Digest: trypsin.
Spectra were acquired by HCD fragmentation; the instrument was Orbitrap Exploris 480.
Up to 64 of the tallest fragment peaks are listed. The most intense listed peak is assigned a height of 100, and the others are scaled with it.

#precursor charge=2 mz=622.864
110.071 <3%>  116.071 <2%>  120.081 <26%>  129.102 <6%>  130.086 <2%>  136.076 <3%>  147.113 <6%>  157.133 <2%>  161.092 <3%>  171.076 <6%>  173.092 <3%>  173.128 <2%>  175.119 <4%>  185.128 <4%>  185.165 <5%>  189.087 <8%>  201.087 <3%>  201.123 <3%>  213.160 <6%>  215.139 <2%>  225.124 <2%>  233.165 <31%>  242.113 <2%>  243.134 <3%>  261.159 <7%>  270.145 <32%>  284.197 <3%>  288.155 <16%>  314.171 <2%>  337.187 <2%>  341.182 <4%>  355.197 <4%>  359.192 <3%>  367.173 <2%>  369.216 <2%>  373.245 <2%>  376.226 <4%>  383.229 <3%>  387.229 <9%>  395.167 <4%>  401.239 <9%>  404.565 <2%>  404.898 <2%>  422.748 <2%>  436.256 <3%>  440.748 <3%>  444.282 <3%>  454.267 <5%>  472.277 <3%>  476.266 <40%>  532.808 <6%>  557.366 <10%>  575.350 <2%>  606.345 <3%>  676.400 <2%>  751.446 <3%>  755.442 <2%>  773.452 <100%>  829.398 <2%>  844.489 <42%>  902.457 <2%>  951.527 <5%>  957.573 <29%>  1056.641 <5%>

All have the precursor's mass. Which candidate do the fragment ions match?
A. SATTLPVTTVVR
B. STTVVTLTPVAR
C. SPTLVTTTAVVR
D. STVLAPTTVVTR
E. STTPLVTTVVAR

D.

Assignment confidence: very high
Peak annotations: 773.452 = y(7); 844.489 = y(8); 270.145 = b(3)-H2O; 957.573 = y(9); 288.155 = b(3); 387.229 = y(7)^2; 401.239 = b(4); 189.087 = b(2); 213.160 = int(VL); 171.076 = b(2)-H2O; 1056.641 = y(10); 185.165 = int(VL-CO); 454.267 = b(5)-H2O; 175.119 = y(1); 185.128 = int(LA); 284.197 = int(VLA); 383.229 = b(4)-H2O; 472.277 = b(5); 201.123 = int(TV); 444.282 = a(5); 161.092 = a(2); 676.400 = y(6); 575.350 = y(5); 373.245 = a(4); 422.748 = y(8)^2; 173.128 = int(TV-CO); 157.133 = int(LA-CO); 755.442 = y(7)-H2O